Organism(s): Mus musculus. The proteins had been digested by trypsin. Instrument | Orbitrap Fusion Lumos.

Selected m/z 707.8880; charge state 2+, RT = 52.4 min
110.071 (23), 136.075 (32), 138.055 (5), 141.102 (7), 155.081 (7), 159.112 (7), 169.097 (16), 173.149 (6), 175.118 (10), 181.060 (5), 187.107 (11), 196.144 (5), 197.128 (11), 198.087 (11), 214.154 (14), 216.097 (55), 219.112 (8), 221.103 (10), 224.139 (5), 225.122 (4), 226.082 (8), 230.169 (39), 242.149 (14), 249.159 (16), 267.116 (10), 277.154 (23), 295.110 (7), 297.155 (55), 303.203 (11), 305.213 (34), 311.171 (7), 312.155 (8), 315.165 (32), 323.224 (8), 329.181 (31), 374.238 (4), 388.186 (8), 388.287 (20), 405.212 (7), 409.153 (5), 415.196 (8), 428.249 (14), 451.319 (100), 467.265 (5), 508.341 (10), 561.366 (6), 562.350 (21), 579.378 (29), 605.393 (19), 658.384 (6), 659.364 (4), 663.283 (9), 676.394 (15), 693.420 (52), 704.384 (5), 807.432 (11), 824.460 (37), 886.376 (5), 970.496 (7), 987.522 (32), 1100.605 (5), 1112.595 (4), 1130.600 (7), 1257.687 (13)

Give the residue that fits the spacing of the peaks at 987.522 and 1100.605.
The step is 113.083; leucine or isoleucine (L/I) has residue mass 113.084 and matches it.

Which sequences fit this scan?
VSQLYMNQK(tmtpro), probability 0.99

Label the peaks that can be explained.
{"451.319": "y1+", "297.155": "b3-H2O+", "216.097": "internal SQ", "693.420": "y3+", "824.460": "y4+", "305.213": "whole tag", "136.075": "Imm-Y", "987.522": "y5+", "315.165": "b3+", "329.181": "internal SQL", "579.378": "y2+", "277.154": "internal LY", "562.350": "y2-NH3+", "169.097": "b2-H2O+", "249.159": "internal LY-CO", "676.394": "y3-NH3+", "214.154": "internal QL-CO", "428.249": "b4+", "242.149": "internal QL", "807.432": "y4-NH3+", "187.107": "b2+", "198.087": "internal SQ-H2O", "267.116": "internal YM-CO", "159.112": "a2+", "970.496": "y5-NH3+", "405.212": "internal QLY", "311.171": "internal SQL-H2O", "295.110": "internal YM", "561.366": "y2-H2O+", "409.153": "internal YMN", "1100.605": "y6+"}

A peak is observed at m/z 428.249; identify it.
That's b4+ at m/z 428.249, in other words the first 4 residues (VSQL), charge 1+.

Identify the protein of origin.
Glycogen phosphorylase, liver form (Pygl, Q9ET01), residues 788 to 796.

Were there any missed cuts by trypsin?
The peptide contains none.